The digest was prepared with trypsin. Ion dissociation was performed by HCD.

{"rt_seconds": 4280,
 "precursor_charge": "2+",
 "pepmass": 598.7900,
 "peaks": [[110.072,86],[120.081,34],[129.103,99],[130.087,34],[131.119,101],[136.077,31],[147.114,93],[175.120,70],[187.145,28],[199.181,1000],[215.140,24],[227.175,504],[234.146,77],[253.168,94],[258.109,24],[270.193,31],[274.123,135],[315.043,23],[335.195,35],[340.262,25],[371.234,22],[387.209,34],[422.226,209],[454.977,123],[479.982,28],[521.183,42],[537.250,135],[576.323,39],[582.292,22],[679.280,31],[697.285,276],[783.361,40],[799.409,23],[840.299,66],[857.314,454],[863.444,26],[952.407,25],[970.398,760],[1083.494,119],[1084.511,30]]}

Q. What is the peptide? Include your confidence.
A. LILC[+57.0215]C[+57.0215]N[+0.9840]STSK (0.90)

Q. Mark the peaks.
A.
y1	147.114
y2	234.146
y3	335.195
y4	422.226
y5	537.250
y6	697.285
y7	857.314
y8	970.398
y9	1083.494
b2	227.175
b3	340.262
y1-H2O	129.103
y1-NH3	130.087
y6-H2O	679.280
y7-NH3	840.299
a2	199.181
internal-LC[+57.0215]	274.123
internal-ILC[+57.0215]	387.209

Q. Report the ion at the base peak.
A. Identity of m/z 199.181: a2 - the first 2 residues (LI), charge 1+, minus CO.